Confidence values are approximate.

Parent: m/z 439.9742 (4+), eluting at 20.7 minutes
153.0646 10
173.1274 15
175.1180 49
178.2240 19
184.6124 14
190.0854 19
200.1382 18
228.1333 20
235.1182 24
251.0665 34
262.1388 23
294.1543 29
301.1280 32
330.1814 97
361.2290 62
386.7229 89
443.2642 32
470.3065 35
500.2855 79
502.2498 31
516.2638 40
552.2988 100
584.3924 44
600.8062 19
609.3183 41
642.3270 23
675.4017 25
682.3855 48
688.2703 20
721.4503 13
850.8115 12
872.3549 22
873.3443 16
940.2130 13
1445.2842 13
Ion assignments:
- 175.1180: y1
- 301.1280: b2
- 330.1814: y6^2
- 386.7229: y7^2
- 443.2642: y8^2
- 500.2855: y9^2
- 642.3270: y6-NH3
- 872.3549: b7
Peptide: YHEQEANIIAEAGRR 0.90
PTMs: none | Calculated monoisotopic mass: 1755.8652 Da | Explained intensity: 36% | Bonds covered: 6 of 14 | From protein: Protein translocase subunit SecA 1 (secA1, P71533) | Protein positions: 461-475 | Taxon: Mycolicibacterium smegmatis

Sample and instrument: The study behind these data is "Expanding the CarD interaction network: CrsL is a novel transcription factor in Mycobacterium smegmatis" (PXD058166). This sample is of Mycolicibacterium smegmatis origin. Protease used: trypsin. Instrument and fragmentation method: Orbitrap Fusion Lumos, HCD.